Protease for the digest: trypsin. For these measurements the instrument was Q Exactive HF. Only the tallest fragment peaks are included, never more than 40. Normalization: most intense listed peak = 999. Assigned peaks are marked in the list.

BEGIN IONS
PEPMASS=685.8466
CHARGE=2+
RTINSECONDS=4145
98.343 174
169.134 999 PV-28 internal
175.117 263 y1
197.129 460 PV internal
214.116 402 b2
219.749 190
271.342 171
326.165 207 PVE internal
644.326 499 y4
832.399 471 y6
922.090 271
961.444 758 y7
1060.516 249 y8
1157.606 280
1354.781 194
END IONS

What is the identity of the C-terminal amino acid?
Residue: arginine (R).

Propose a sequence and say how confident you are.
VNPVESTPWWR
Assignment confidence: very high

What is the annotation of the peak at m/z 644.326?
At m/z 644.326: y4, corresponding to the last 4 residues (PWWR), charge 1+.

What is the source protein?
Pyruvate oxidase (spxB, Q54970), residues 331 to 341.